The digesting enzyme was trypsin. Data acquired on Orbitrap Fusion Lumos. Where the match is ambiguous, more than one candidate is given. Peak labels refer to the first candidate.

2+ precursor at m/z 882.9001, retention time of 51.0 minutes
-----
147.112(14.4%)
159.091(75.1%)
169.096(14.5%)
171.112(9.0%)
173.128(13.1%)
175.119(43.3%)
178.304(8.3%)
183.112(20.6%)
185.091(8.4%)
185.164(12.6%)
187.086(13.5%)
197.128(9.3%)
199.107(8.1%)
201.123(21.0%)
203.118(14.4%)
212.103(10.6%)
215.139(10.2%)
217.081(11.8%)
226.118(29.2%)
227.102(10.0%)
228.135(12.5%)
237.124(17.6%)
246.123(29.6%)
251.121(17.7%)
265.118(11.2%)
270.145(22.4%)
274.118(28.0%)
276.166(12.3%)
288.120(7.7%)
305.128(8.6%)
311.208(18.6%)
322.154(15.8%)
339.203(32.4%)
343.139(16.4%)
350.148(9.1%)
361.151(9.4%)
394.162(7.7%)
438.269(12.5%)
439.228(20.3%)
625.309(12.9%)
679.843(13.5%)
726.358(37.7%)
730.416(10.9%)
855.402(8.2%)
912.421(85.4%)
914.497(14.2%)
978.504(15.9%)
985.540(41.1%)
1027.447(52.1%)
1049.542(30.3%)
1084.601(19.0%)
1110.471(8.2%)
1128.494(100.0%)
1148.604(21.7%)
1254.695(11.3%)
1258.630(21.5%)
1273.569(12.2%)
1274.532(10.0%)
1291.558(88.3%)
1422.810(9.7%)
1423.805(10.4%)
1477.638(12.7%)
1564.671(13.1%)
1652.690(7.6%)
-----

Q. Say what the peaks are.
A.
175.119	y1+ +R
276.166	y2+ +T
439.228	y3+ +Y
625.309	y4+ +W
726.358	y5+ +T
855.402	y6+ +E
912.421	y7+ +G
1027.447	y8+ +D
1128.494	y9+ +T
1291.558	y10+ +Y
1477.638	y11+ +W
1564.671	y12+ +S
201.123	b2+ +IS
1274.532	y10-NH3+
183.112	b2-H2O+
270.145	b3-H2O+
173.128	a2+
217.081	int. TD
237.124	int. YT-CO
246.123	int. SW-CO
265.118	int. YT
274.118	int. SW
288.120	int. GET
322.154	int. WY-CO
343.139	int. SSW-H2O
350.148	int. WY
361.151	int. SSW
159.091	imm. W

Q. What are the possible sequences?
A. ISSWYTDGETWYTR [very high, 99%]

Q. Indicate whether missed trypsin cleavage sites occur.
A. No.

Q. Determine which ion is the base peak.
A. The peak at m/z 1128.494 is the ion y9+, which here means the last 9 residues (TDGETWYTR), charge 1+.

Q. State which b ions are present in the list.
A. b2.